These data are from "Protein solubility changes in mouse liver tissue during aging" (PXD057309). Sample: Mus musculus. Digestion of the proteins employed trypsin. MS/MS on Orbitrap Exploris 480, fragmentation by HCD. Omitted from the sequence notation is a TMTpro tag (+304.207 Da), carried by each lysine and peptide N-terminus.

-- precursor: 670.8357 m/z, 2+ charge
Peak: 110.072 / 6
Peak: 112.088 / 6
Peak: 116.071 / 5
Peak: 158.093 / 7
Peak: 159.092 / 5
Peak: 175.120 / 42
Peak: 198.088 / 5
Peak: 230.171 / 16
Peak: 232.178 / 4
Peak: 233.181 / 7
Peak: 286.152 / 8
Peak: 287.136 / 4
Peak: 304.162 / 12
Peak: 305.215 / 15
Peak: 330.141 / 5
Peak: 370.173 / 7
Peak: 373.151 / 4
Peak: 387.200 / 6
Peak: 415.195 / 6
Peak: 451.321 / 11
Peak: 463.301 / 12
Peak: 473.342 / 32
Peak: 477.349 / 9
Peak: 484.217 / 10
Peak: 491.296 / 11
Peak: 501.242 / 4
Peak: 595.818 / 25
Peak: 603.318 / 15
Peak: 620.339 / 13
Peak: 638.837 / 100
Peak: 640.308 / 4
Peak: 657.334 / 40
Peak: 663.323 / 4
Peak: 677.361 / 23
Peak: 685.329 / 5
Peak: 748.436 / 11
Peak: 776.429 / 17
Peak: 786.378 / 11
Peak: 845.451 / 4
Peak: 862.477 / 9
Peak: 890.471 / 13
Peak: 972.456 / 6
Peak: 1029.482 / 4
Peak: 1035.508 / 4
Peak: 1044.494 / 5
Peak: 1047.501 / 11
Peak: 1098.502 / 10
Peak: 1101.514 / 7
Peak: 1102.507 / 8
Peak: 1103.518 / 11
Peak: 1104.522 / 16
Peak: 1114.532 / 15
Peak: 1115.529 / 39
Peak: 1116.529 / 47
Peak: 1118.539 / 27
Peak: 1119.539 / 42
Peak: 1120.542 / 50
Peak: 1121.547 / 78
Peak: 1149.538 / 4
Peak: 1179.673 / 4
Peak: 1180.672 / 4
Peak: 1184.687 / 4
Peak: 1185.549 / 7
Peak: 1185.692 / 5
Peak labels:
y1 +R 175.12
y2 +E 304.16
b1 +W 491.30
b2 +E 620.34
b3 +G 677.36
b4 +V 776.43
b5 +N 890.47
y1-17 158.09
y2-18 286.15
y2-17 287.14
y3-64 387.20
y4-64 501.24
y6-64 657.33
y7-64 786.38
a1 463.30
a4 748.44
a5 862.48
parent-64(2+) 638.84
immonium R-17 112.09
immonium W 159.09
cleaved tag 305.22
Hits:
* WEGVNM(+15.99)ER, probability 0.99
PTMs: oxidation on M6; Elemental formula: C51[13C]7H90N14[15N]2O18S; Theoretical neutral mass: 1339.6515 Da; Mass error: +4.0 ppm; Matched intensity: 38%; Bond coverage: 7 of 7; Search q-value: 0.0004; From protein: Electron transfer flavoprotein-ubiquinone oxidoreductase, mitochondrial (Etfdh, Q921G7); Residues: 56-63; Precursor neutral mass: 1339.657 Da; Residues whose order the peaks leave open: none